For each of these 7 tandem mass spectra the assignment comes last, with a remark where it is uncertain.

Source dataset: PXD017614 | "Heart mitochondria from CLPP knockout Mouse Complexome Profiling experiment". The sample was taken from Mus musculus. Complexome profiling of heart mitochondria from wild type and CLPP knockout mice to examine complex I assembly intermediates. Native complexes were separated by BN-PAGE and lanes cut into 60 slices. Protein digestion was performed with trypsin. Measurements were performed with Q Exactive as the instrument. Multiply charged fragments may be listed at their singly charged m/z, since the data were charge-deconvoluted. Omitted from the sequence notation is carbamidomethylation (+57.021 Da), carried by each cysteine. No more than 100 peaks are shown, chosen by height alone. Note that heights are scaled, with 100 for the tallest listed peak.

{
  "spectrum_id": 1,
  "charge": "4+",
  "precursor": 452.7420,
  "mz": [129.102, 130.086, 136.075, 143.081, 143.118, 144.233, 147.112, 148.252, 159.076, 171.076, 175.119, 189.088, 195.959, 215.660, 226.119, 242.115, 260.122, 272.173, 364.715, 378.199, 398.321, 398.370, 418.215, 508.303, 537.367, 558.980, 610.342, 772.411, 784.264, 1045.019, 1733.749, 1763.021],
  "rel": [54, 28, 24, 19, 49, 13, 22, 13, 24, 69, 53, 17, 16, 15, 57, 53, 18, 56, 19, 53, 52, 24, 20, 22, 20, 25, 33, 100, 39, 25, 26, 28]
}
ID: TSAVPQITTHYTVHPR
Confidence: good
Modifications: none; Bonds covered: 6 of 15; Residues whose order the peaks leave open: T1-S2, V4-H10, Y11-T12, V13-H14
Ions assigned:
ion	m/z
Imm-Y	136.075
int. SA	159.076
b2-H2O	171.076
y1	175.119
b2	189.088
int. PQ	226.119
b3-H2O	242.115
b3	260.122
y2	272.173
y6-NH3++	378.199
y4	508.303
y6	772.411

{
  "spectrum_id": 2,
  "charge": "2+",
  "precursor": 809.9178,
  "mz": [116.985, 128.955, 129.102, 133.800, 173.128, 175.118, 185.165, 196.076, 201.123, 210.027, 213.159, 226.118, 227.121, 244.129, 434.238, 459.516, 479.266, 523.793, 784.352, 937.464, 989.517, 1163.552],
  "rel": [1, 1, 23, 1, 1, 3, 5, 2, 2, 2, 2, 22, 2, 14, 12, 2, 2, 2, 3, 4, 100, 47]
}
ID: VLDKPETLSSDASTR
Confidence: good
Modifications: none; Bonds covered: 5 of 14; Residues whose order the peaks leave open: V1-L2, D3-K4, P5-E6, T7-D11, A12-T14
Ions assigned:
ion	m/z
y1	175.118
a2	185.165
b2	213.159
y4	434.238
y9	937.464
y11	1163.552

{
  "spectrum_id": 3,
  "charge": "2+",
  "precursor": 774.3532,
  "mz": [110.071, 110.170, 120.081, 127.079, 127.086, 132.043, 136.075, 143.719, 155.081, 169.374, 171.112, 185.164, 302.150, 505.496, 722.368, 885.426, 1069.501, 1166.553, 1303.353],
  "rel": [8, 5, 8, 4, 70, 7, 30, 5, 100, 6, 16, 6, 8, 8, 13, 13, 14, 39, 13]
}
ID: GPYPTM[Oxidation]YTYRPW
Confidence: good
Modifications: oxidation on M6; Bonds covered: 4 of 11; Residues whose order the peaks leave open: G1-P2, Y3-M6, T8-R10, P11-W12
Ions assigned:
ion	m/z
a2	127.086
Imm-Y	136.075
b2	155.081
y2	302.150
y5	722.368
y6	885.426

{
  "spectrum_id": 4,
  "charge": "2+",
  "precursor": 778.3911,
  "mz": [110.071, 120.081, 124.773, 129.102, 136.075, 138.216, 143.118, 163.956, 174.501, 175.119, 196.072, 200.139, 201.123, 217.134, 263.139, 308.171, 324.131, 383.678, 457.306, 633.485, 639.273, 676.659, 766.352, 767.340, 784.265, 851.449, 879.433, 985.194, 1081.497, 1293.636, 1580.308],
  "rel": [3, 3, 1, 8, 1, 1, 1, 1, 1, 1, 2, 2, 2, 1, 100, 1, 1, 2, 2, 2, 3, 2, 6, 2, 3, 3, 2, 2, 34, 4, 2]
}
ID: KAQDEGHLSDIVPF
Confidence: good
Modifications: none; Bonds covered: 5 of 13; Residues whose order the peaks leave open: K1-A2, Q3-H7, S9-D10, I11-V12, P13-F14
Ions assigned:
ion	m/z
Imm-H	110.071
Imm-F	120.081
b2	200.139
int. LS	201.123
y2	263.139
int. GHL	308.171
int. EGH	324.131
b7++	383.678
b7	766.352
b8	879.433
b10	1081.497
b12	1293.636

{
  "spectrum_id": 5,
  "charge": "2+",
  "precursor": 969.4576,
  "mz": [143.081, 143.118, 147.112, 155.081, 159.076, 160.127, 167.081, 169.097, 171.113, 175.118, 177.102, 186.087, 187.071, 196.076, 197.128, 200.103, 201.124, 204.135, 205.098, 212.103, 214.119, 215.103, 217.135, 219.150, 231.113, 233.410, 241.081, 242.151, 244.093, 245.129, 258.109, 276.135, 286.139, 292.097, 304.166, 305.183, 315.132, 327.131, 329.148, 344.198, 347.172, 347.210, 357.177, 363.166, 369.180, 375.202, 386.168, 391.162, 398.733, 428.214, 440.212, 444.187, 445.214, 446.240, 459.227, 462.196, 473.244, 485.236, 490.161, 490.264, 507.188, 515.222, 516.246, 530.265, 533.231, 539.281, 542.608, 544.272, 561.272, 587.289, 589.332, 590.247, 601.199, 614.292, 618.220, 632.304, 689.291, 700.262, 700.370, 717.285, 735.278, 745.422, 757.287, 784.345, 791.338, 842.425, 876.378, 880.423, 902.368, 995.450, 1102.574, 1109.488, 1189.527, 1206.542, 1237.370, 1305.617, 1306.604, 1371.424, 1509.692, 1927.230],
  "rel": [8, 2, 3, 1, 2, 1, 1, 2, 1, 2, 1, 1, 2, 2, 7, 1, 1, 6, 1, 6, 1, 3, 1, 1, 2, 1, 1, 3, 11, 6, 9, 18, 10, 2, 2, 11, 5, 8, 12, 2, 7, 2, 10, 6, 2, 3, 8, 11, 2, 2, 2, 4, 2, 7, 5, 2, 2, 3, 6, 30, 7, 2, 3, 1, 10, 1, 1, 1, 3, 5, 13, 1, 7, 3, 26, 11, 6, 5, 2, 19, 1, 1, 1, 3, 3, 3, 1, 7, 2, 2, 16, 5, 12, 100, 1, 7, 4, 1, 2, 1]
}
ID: VADAAKNTEICDELMTR as its M+1 isotope
Confidence: speculative
Ions assigned:
ion	m/z
a2	143.118
b2	171.113
y1	175.118
b3	286.139
b4	357.177
b5	428.214
b6-NH3	539.281
b11++	587.289
y5-NH3	632.304
y12	1509.692

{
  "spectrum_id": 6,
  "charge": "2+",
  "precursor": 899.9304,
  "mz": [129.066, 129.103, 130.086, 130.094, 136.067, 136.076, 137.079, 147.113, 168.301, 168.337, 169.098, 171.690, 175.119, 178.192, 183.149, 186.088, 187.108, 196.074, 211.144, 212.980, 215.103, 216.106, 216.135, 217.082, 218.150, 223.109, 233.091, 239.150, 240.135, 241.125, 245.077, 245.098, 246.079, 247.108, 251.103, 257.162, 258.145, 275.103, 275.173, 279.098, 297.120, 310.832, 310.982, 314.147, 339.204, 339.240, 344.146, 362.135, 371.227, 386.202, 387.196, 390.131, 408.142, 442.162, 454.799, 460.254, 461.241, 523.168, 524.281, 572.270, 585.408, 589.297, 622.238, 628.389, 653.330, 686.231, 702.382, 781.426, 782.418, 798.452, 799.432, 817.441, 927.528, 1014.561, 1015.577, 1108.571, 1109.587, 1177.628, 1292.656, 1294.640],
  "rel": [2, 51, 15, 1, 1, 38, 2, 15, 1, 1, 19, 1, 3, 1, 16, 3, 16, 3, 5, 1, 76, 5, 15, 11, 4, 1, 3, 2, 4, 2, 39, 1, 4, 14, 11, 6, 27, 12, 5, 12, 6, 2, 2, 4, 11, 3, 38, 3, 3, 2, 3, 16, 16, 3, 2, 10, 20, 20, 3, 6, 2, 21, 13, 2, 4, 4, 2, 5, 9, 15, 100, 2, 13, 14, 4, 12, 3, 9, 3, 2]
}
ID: VDEYDYSKPIQGQ[Deamidated]QK
Confidence: good
Lower-ranked matches: VDEYDYSKPIQ[Deamidated]GQQK [speculative]
Localization is not certain.
Modifications: deamidation on Q13; Bonds covered: 12 of 14; Residues whose order the peaks leave open: V1-D2, G12-Q13
Ions assigned (first sequence):
ion	m/z
y1-H2O	129.103
y1-NH3	130.086
Imm-Y	136.076
Imm-Y M+1	137.079
y1	147.113
int. PI-CO	183.149
int. QG	186.088
a2	187.108
int. PI	211.144
b2	215.103
b2 M+1	216.106
int. SK	216.135
int. DE-CO	217.082
int. YS-CO	223.109
int. YS-H2O	233.091
int. DE	245.077
int. DE M+1	246.079
int. YS	251.103
y2-H2O	257.162
y2-NH3	258.145
y2	275.173
int. YD	279.098
int. PIQ	339.204
int. KPI	339.240
b3	344.146
y3-H2O	386.202
int. DEY-H2O	390.131
int. DEY	408.142
int. YDY	442.162
y4	461.241
int. DEYD	523.168
y5-NH3	572.270
y5	589.297
b5	622.238
int. PIQGQ[Deamidated]Q	653.330
y6	702.382
y7	799.432
y8	927.528
y9	1014.561
y10	1177.628
y11	1292.656

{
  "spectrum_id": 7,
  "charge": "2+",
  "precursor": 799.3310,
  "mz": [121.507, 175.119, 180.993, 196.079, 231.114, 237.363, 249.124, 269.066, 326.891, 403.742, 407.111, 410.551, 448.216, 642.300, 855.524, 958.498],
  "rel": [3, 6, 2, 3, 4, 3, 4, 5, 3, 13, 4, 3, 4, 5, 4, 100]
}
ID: EFSTNETM[Oxidation]GHSADR
Confidence: tentative
Ions assigned:
ion	m/z
y1	175.119
a2	249.124
y4	448.216
y6	642.300